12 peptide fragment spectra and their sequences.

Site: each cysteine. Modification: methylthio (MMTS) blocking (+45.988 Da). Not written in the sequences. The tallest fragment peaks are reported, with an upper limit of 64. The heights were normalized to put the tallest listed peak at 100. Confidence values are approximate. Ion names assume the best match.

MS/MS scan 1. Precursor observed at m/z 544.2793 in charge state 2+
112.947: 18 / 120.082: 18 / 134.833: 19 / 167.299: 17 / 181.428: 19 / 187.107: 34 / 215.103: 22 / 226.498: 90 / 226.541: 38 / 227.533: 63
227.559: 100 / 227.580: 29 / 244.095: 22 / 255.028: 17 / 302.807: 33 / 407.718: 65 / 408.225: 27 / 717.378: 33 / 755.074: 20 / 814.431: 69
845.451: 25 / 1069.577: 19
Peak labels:
717.378 → y5
814.431 → y6 +P
407.718 → y6++
187.107 → b2 +SV
Putative peptide: SVSPEQERR, 90%
Explained intensity: 25%; Bond coverage: 3 of 8; Precursor neutral mass: 1086.544 Da

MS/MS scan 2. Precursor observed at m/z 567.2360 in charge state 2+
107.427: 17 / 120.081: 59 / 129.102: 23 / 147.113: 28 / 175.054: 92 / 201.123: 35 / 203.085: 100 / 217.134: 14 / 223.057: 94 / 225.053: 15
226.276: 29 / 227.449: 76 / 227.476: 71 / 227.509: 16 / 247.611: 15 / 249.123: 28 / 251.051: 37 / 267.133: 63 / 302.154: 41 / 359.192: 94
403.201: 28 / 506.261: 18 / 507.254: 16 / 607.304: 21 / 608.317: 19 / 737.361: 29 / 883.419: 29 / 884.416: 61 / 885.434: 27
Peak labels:
147.113 → y1 +K
359.192 → y3 +PD
506.261 → y4 +F
607.304 → y5 +T
883.419 → y7 +FE
251.051 → b2 +TC
129.102 → y1-H2O
223.057 → a2
120.081 → imm. F
Putative peptide: TCFETFPDK, 99%
Explained intensity: 34%; Bond coverage: 5 of 8; Precursor neutral mass: 1132.457 Da

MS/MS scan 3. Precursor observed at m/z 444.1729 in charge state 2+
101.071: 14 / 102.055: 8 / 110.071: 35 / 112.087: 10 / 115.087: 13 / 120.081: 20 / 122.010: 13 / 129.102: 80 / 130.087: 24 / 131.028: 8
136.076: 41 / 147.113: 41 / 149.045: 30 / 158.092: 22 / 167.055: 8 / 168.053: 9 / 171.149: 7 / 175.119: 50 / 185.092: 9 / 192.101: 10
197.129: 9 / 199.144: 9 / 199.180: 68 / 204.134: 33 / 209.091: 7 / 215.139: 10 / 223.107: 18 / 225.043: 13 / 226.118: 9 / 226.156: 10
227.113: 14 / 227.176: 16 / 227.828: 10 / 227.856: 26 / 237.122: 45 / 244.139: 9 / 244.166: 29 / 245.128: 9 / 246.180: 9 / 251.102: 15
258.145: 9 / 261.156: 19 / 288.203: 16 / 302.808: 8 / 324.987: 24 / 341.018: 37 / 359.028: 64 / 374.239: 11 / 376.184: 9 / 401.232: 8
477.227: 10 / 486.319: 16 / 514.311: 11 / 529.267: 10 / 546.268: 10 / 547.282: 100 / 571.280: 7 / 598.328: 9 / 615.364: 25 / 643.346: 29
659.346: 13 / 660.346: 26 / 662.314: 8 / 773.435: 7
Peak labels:
147.113 → y1 +K
204.134 → y2 +G
376.184 → y4 +GD
477.227 → y5 +T
129.102 → y1-H2O
130.087 → y1-NH3
122.010 → a1
120.081 → imm. F
Putative peptide: CNFTGDGK, 90%
Explained intensity: 18%; Bond coverage: 4 of 7; Precursor neutral mass: 886.331 Da

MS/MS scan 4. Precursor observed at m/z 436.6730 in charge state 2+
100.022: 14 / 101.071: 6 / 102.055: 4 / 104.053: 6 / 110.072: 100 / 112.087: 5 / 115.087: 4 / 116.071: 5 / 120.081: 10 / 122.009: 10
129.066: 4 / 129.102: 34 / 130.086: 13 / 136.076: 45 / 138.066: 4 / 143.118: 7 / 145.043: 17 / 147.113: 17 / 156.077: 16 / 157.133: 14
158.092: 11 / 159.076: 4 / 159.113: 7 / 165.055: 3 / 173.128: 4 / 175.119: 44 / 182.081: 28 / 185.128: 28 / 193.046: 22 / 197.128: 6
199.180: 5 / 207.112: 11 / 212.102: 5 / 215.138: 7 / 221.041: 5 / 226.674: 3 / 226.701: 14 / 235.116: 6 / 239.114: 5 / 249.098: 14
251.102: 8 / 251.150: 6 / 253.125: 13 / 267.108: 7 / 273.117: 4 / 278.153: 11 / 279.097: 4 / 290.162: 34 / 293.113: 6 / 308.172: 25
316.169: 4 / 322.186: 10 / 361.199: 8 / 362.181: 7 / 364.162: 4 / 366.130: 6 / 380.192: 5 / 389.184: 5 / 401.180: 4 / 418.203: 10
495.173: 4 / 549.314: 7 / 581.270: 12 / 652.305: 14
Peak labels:
175.119 → y1 +R
418.203 → y3 +QD
581.270 → y4 +Y
652.305 → y5 +A
221.041 → b2 +AC
158.092 → y1-NH3
273.117 → y2-NH3
401.180 → y3-NH3
193.046 → a2
101.071 → imm. Q
112.087 → imm. R-NH3
136.076 → imm. Y
Putative peptide: ACAYQDR, 95%
Explained intensity: 23%; Bond coverage: 4 of 6; Precursor neutral mass: 871.331 Da

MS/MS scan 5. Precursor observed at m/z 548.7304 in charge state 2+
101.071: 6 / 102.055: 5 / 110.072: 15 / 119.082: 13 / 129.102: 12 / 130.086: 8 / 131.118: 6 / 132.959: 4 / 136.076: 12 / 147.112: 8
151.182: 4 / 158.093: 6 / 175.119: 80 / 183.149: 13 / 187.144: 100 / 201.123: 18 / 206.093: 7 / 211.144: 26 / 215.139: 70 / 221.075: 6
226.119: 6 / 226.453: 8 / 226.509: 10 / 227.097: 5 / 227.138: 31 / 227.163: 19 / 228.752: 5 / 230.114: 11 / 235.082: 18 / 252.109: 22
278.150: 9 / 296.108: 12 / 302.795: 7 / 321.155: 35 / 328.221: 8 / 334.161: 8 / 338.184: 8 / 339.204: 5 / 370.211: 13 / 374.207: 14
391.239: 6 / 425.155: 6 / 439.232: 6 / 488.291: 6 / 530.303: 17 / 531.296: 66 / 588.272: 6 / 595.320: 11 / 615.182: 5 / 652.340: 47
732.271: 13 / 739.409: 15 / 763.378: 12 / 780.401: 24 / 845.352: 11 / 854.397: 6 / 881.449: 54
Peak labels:
147.112 → y1 +K
296.108 → y2 +C
425.155 → y3 +E
732.271 → y6 +GSY
845.352 → y7 +L
252.109 → b2 +NH
129.102 → y1-H2O
130.086 → y1-NH3
235.082 → b2-NH3
102.055 → imm. E
110.072 → imm. H
136.076 → imm. Y
Putative peptide: NHLGSYECK, 90%
Explained intensity: 14%; Bond coverage: 5 of 8; Precursor neutral mass: 1095.446 Da

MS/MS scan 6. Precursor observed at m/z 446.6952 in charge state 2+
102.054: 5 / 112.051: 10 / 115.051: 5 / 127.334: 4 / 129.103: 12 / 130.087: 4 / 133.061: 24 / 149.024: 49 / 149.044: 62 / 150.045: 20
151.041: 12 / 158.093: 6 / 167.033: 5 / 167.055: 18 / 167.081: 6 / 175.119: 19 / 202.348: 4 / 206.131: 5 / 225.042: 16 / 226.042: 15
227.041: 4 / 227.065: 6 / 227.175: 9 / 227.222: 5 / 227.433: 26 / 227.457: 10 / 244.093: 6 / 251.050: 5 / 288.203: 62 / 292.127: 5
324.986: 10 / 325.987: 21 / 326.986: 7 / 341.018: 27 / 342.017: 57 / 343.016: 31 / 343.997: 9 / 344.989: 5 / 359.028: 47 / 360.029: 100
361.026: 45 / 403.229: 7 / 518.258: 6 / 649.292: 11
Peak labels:
175.119 → y1 +R
288.203 → y2 +L
403.229 → y3 +D
518.258 → y4 +D
649.292 → y5 +M
244.093 → b2 +DQ
158.093 → y1-NH3
227.065 → b2-NH3
Putative peptide: DQMDDLR, 98%
Explained intensity: 15%; Bond coverage: 5 of 6; Precursor neutral mass: 891.376 Da

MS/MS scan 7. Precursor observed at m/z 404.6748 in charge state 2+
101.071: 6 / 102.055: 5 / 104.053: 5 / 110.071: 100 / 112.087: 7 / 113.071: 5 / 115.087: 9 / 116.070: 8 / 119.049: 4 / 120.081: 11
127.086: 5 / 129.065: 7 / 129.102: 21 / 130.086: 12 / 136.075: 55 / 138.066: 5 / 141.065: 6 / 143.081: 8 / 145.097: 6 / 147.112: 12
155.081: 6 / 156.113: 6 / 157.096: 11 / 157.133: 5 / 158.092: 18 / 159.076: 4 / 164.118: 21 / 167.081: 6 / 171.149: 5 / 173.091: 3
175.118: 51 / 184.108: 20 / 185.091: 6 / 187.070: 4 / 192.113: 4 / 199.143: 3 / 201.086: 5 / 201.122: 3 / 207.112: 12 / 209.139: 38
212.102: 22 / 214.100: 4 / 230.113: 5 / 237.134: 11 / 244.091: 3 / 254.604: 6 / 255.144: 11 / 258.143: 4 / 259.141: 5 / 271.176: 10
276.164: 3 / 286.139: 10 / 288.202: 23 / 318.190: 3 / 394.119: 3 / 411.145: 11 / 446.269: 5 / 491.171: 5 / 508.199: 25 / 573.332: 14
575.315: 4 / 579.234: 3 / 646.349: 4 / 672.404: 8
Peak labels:
175.118 → y1 +R
411.145 → y3 +SC
508.199 → y4 +P
254.604 → y4++
579.234 → y5 +A
129.065 → b2 +AG
230.113 → b3 +T
158.092 → y1-NH3
394.119 → y3-NH3
491.171 → y4-NH3
212.102 → b3-H2O
101.071 → a2
112.087 → imm. R-NH3
Putative peptide: AGTAPSCR, 98%
Explained intensity: 23%; Bond coverage: 5 of 7; Precursor neutral mass: 807.335 Da

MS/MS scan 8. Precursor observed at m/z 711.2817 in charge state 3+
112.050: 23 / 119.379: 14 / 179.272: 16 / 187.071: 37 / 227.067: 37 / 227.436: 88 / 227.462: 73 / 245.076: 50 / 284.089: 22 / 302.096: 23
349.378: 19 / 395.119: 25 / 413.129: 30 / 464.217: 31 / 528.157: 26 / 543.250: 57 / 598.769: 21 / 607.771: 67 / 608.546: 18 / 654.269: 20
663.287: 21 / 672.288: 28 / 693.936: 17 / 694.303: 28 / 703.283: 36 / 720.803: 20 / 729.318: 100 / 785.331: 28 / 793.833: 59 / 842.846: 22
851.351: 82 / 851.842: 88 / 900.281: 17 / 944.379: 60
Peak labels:
464.217 → y9++
543.250 → y11++ +GT
607.771 → y12++ +E
672.288 → y13++ +E
729.318 → y14++ +N
793.833 → y15++ +E
851.351 → y16++ +D
944.379 → y18++ +GE
245.076 → b2 +ED
302.096 → b3 +G
598.769 → y12-H2O++
663.287 → y13-H2O++
720.803 → y14-NH3++
785.331 → y15-NH3++
842.846 → y16-NH3++
227.067 → b2-H2O
284.089 → b3-H2O
413.129 → b4-H2O
528.157 → b5-H2O
900.281 → b8-H2O
187.071 → int. GE
Putative peptide: EDGEDENEEGTASEHGGQNK, 90%
Explained intensity: 64%; Bond coverage: 9 of 19; Precursor neutral mass: 2130.823 Da

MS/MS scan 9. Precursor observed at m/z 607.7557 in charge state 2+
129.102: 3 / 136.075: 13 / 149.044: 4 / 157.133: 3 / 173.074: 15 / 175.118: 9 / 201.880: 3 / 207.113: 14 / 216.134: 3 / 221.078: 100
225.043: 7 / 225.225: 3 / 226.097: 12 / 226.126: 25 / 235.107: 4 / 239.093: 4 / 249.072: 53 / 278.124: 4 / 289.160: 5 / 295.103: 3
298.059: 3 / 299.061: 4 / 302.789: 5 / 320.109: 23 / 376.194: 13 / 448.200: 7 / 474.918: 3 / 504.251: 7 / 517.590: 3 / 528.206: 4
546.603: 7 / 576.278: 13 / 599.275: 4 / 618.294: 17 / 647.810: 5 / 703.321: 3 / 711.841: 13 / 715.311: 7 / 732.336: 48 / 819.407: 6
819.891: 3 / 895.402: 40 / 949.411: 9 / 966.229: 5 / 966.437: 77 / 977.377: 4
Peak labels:
175.118 → y1 +R
289.160 → y2 +N
376.194 → y3 +S
504.251 → y4 +Q
618.294 → y5 +N
732.336 → y6 +N
895.402 → y7 +Y
448.200 → y7++
966.437 → y8 +A
249.072 → b2 +CV
320.109 → b3 +A
715.311 → y6-NH3
949.411 → y8-NH3
221.078 → a2
207.113 → int. AY-CO
235.107 → int. AY
136.075 → imm. Y
Putative peptide: CVAYNNQSNR, 99%
Explained intensity: 72%; Bond coverage: 8 of 9; Precursor neutral mass: 1213.497 Da

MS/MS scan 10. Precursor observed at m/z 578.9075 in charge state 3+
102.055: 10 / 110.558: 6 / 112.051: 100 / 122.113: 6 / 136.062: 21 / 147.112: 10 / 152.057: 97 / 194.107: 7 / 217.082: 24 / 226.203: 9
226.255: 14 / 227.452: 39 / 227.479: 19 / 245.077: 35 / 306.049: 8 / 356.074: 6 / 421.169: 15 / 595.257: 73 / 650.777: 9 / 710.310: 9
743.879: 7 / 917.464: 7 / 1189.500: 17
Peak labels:
421.169 → y3 +PCR
1189.500 → y10
595.257 → y10++
710.310 → y12++ +TE
245.077 → b2 +DE
650.777 → y11-H2O++
217.082 → a2
102.055 → imm. E
Putative peptide: DEATEPGDQENKPCR, 90%
Explained intensity: 35%; Bond coverage: 4 of 14; Precursor neutral mass: 1733.701 Da

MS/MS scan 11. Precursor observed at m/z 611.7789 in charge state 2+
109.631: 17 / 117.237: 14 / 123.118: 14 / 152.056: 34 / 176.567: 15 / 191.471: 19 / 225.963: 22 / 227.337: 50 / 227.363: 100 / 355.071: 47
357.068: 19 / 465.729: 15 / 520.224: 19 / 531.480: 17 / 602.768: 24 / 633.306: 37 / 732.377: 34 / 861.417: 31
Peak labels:
520.224 → y4
633.306 → y5 +I
732.377 → y6 +V
861.417 → y7 +E
465.729 → y8-H2O++
602.768 → precursor-H2O++
Putative peptide: [+42.0106]-MTSEVIEDEK, 90%
Explained intensity: 30%; Bond coverage: 4 of 9; Precursor neutral mass: 1221.543 Da

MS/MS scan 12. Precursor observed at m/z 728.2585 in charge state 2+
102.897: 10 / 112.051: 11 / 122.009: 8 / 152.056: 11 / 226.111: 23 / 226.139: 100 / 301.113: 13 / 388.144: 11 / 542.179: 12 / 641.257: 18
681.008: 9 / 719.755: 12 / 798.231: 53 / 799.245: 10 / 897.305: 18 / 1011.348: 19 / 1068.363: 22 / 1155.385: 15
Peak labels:
798.231 → y6
897.305 → y7 +V
1011.348 → y8 +N
1068.363 → y9 +G
1155.385 → y10 +S
301.113 → b4
388.144 → b5 +S
542.179 → b7-NH3
641.257 → b8-NH3
719.755 → precursor-NH3++
Putative peptide: AGGDSGNVDDDCER, 90%
Explained intensity: 51%; Bond coverage: 5 of 13; Precursor neutral mass: 1454.502 Da

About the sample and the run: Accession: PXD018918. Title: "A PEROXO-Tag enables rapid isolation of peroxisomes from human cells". Sample organism: Homo sapiens. The study introduces a peroxisome-targeted 3XHA epitope tag (PEROXO-Tag) and an anti-HA immunoprecipitation workflow for rapid isolation of peroxisomes from HEK293T cells, characterised by proteomics. Digestion of the proteins employed trypsin. Instrument of acquisition: Q Exactive HF-X.